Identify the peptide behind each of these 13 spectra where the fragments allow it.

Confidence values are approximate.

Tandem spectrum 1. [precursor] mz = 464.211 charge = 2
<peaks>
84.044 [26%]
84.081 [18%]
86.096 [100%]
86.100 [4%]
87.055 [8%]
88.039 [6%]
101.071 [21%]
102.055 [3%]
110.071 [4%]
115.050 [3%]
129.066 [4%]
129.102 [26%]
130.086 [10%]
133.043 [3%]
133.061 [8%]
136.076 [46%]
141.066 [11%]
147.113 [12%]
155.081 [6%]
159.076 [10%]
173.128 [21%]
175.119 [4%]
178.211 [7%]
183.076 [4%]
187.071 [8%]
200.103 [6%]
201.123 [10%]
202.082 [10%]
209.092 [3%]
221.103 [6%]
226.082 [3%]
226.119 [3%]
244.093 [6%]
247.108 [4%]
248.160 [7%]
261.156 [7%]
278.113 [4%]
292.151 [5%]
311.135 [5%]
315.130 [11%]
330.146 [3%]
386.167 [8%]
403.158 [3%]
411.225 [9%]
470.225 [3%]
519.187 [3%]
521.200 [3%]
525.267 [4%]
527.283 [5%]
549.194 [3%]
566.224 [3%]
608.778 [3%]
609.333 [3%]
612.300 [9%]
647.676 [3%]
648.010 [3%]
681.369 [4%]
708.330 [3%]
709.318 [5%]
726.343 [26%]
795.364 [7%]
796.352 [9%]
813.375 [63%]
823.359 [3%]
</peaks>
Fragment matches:
525.267,y4
612.300,y5
726.343,y6
813.375,y7
202.082,b2
403.158,b4
708.330,y6-H2O
709.318,y6-NH3
795.364,y7-H2O
796.352,y7-NH3
87.055,a1
86.096,imm L/I
Top candidate: NSNST[+79.9663]IIV [very likely]
Matched intensity: 38%; Neutral mass: 926.407 Da

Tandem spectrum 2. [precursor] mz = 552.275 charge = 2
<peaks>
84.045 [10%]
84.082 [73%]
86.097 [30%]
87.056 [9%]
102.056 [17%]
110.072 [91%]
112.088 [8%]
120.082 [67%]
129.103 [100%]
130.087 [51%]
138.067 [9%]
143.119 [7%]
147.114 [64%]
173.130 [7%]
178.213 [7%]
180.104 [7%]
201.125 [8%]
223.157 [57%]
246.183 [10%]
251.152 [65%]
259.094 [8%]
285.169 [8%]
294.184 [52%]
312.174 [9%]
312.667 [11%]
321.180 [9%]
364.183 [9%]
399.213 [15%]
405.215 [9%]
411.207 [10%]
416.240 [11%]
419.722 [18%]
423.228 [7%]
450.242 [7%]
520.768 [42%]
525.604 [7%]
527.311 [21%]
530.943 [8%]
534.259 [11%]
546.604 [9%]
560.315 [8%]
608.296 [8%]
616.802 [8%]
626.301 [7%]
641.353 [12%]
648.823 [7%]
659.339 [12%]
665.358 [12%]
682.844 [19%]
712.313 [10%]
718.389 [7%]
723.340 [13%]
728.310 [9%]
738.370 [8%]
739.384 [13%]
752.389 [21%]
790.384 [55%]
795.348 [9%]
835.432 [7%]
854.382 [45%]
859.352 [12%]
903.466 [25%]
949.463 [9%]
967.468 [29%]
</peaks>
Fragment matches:
147.114,y1
294.184,y2
608.296,b5
723.340,b6
129.103,y1-H2O
130.087,y1-NH3
364.183,y3-NH3
84.082,imm K-NH3
86.097,imm L/I
120.082,imm F
Top candidate: KAKIS[+79.9663]DSFK [very likely]
Matched intensity: 35%; Neutral mass: 1102.535 Da

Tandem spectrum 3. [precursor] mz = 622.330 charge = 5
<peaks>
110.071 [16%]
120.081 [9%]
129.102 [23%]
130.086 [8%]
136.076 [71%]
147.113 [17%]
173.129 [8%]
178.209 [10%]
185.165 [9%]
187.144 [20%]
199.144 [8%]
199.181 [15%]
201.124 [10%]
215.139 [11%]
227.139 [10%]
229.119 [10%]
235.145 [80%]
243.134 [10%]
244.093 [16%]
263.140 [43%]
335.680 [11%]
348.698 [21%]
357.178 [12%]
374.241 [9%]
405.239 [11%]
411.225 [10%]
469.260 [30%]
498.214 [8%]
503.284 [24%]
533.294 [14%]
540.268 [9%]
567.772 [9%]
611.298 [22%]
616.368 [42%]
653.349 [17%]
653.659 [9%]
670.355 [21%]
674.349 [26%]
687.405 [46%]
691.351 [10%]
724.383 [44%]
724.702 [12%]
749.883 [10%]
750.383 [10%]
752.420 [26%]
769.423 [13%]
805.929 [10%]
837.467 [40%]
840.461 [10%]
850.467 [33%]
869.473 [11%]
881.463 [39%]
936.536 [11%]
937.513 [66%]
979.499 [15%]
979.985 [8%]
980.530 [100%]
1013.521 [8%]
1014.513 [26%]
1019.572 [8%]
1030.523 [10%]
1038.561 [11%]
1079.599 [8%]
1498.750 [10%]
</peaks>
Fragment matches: no ion series assigned
Top candidate: none found
Neutral mass: 3106.614 Da

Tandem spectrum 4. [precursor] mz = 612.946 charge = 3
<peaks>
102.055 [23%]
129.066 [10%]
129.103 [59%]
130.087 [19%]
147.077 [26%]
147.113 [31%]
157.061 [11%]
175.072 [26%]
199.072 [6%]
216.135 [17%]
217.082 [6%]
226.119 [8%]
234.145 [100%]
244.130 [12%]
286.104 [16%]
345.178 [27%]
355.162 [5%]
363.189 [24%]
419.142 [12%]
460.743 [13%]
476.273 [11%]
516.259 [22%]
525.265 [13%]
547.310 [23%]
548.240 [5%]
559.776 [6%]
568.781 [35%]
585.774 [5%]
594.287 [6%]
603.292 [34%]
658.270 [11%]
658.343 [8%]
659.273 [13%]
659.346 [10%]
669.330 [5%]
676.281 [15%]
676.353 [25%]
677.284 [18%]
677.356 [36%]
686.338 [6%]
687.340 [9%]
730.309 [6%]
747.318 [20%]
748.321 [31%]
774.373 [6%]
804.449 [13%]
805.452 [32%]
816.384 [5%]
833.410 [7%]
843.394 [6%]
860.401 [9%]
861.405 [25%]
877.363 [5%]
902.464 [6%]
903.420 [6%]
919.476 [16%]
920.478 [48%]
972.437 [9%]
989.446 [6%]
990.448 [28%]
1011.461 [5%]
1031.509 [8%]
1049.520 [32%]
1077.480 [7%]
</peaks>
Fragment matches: no ion series assigned
Top candidate: unknown
Neutral mass: 1835.816 Da

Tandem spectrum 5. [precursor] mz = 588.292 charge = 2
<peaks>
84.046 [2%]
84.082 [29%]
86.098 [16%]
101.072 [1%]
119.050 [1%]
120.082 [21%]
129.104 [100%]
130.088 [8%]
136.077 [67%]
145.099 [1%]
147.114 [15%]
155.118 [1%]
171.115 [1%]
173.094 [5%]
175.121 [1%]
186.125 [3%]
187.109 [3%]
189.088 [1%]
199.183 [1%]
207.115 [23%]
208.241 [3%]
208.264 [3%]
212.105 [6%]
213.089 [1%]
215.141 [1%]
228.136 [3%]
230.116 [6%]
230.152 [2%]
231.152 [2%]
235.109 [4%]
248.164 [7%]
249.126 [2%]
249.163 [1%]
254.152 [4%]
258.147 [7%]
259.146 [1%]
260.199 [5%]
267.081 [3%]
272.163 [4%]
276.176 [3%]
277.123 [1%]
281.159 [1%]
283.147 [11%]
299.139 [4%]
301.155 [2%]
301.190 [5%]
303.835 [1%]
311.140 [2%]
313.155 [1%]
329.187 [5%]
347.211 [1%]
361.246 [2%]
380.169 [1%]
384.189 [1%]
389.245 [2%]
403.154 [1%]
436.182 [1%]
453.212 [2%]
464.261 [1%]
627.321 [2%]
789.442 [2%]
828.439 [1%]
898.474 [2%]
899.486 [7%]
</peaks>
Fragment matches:
147.114,y1
248.164,y2
361.246,y3
258.147,b2
129.104,y1-H2O
130.088,y1-NH3
230.152,a2
84.046,imm E-H2O
84.082,imm K-NH3
86.098,imm L/I
136.077,imm Y
249.163,y2 iso1
259.146,b2 iso1
Top candidate: KEVNY[+79.9663]TLTK [likely]; or KEVNYT[+79.9663]LTK [long shot]
The site of the modification is ambiguous.
Neutral mass: 1174.569 Da

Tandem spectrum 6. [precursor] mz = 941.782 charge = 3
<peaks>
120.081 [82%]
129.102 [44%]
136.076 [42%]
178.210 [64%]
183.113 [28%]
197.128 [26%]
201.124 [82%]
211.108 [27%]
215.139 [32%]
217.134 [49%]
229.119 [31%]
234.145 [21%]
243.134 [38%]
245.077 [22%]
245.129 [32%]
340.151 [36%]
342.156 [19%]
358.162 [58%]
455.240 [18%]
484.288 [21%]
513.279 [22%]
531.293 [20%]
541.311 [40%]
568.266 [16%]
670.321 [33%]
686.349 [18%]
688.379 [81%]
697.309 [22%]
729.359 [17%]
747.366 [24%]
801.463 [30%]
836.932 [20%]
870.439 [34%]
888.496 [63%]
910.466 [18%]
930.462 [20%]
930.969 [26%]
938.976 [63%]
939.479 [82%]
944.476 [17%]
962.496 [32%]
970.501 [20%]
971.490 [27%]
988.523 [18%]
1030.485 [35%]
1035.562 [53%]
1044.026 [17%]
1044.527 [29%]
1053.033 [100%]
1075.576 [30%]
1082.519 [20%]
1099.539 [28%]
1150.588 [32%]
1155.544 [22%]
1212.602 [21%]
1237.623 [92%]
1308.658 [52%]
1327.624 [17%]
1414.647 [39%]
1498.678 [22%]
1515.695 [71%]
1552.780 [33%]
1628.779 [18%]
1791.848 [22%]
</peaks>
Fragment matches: no ion series assigned
Top candidate: unknown
Neutral mass: 2822.324 Da

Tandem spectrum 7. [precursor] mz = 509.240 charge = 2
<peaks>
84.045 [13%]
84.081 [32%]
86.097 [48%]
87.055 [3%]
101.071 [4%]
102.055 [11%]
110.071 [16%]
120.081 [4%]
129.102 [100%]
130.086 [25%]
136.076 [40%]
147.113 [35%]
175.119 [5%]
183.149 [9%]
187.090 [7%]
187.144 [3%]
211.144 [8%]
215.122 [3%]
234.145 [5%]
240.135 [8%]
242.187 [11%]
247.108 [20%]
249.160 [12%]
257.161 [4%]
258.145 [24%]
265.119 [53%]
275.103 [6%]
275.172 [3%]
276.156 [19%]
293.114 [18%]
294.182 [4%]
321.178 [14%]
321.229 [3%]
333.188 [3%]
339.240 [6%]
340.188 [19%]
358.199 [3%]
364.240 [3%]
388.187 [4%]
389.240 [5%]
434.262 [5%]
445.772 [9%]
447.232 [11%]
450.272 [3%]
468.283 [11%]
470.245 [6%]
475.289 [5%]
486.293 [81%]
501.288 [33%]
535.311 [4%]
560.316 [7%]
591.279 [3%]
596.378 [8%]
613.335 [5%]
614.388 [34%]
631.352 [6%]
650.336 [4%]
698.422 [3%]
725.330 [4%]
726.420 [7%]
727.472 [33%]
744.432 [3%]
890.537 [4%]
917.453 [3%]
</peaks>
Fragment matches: no ion series assigned
Top candidate: unknown
Neutral mass: 1016.465 Da

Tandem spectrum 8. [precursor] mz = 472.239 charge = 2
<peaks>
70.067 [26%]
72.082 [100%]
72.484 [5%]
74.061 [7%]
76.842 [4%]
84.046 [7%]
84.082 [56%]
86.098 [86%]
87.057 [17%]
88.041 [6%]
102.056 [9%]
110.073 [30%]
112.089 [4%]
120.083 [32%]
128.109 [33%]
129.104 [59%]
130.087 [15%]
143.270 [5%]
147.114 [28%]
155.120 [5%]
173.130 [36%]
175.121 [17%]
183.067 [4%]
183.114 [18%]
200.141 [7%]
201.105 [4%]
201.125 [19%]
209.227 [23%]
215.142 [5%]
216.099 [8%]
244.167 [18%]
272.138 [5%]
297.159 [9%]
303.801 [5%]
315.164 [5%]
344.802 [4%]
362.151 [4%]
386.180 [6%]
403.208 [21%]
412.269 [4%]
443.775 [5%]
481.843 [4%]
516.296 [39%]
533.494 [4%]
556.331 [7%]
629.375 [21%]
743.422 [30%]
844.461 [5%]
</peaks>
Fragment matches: no ion series assigned
Top candidate: no reliable match
Neutral mass: 942.463 Da

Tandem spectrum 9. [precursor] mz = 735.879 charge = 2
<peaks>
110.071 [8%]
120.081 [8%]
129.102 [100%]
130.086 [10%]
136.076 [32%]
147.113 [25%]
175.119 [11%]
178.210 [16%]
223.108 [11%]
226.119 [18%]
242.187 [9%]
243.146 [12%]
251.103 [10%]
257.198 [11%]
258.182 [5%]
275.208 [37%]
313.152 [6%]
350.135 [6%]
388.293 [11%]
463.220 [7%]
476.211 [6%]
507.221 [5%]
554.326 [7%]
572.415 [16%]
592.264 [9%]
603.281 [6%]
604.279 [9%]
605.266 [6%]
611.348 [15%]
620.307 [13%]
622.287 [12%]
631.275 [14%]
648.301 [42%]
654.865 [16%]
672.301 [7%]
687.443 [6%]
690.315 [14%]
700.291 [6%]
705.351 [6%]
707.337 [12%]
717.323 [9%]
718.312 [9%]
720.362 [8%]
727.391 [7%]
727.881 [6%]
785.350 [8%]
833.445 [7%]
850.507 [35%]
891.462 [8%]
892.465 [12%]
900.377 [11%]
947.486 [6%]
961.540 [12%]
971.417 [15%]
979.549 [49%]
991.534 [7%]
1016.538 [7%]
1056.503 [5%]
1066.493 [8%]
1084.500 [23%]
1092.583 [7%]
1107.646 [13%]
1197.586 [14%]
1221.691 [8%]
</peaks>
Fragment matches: no ion series assigned
Top candidate: unassigned
Neutral mass: 1469.743 Da

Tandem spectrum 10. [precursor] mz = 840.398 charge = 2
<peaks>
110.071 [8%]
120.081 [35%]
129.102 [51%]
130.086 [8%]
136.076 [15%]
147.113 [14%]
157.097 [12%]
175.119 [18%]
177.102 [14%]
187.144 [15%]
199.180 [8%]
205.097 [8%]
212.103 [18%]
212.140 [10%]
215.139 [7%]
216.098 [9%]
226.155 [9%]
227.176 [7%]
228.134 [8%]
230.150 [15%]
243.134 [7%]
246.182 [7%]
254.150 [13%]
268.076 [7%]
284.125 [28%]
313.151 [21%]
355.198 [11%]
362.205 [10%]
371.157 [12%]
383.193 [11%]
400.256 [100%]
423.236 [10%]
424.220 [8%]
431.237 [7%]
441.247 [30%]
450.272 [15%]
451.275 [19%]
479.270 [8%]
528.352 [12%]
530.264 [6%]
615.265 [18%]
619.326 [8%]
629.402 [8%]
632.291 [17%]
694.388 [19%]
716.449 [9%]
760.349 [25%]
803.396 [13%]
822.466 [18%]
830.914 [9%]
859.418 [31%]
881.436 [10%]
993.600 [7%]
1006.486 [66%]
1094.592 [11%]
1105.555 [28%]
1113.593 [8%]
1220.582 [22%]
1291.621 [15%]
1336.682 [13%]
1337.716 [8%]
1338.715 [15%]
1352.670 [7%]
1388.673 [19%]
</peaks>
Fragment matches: no ion series assigned
Top candidate: no reliable match
Neutral mass: 1678.781 Da

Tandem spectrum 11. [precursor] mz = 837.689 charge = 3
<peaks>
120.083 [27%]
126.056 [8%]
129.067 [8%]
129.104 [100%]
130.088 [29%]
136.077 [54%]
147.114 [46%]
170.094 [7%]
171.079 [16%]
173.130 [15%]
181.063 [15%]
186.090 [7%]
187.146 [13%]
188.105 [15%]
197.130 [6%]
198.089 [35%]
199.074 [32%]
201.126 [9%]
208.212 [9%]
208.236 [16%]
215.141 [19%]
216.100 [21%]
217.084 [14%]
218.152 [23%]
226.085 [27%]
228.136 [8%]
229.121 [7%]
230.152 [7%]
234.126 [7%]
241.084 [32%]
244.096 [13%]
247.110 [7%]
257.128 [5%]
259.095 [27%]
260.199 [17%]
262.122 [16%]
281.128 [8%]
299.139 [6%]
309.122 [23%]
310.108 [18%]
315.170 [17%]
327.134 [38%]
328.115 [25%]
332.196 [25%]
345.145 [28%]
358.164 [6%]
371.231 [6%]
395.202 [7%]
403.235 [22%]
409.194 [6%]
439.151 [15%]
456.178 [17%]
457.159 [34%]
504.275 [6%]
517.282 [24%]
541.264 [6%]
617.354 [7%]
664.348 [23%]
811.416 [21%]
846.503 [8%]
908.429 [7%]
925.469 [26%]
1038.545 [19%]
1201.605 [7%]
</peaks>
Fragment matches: no ion series assigned
Top candidate: no reliable match
Neutral mass: 2510.045 Da

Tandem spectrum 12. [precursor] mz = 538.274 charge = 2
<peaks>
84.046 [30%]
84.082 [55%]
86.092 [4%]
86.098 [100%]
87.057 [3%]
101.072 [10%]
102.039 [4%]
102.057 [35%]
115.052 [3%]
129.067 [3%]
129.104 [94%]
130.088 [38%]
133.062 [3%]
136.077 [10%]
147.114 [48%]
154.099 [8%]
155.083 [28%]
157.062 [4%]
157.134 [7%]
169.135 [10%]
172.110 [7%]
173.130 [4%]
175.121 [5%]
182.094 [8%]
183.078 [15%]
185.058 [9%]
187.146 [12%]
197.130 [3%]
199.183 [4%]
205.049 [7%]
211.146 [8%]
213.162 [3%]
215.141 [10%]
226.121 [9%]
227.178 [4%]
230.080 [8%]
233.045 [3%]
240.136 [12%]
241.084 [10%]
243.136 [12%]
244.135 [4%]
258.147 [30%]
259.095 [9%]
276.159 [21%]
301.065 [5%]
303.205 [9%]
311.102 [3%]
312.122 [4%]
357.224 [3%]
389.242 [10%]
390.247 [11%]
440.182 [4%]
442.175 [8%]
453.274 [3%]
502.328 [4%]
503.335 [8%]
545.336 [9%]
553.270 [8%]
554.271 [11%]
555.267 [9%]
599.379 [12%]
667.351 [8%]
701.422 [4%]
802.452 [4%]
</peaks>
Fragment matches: no ion series assigned
Top candidate: unknown
Neutral mass: 1074.533 Da

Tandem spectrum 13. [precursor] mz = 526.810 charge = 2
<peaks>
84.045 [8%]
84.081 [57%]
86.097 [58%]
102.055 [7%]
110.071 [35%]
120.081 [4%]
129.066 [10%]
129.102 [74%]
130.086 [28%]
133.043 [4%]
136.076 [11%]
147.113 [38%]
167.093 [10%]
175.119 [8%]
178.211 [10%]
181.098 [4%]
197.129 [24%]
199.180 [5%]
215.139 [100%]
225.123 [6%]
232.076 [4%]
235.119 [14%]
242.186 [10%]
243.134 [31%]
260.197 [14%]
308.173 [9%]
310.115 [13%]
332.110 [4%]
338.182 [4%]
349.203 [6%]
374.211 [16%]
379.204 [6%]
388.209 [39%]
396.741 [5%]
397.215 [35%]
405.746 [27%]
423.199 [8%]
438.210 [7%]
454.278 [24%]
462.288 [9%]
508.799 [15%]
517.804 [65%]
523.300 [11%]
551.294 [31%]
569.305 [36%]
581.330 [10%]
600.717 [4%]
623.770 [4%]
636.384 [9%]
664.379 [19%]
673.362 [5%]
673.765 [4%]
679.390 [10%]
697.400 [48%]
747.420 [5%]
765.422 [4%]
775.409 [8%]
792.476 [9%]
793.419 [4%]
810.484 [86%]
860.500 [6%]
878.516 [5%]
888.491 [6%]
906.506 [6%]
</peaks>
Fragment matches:
147.113,y1
260.197,y2
310.115,b2
423.199,b3
551.294,b4
664.379,b5
793.419,b6
397.215,b6++
906.506,b7
129.102,y1-H2O
130.086,y1-NH3
242.186,y2-H2O
775.409,b6-H2O
388.209,b6-H2O++
888.491,b7-H2O
523.300,a4
636.384,a5
765.422,a6
878.516,a7
517.804,prec-H2O++
84.045,imm E-H2O
84.081,imm K-NH3
86.097,imm L/I
102.055,imm E
Top candidate: KT[+79.9663]IKIEIK [likely]; or KT[+79.9663]IKIIEK [long shot]
The peaks leave doubt about the order of one residue pair.
Neutral mass: 1051.605 Da

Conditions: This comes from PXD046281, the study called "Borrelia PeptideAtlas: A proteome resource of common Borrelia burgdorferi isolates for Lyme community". The sample derives from Borreliella burgdorferi.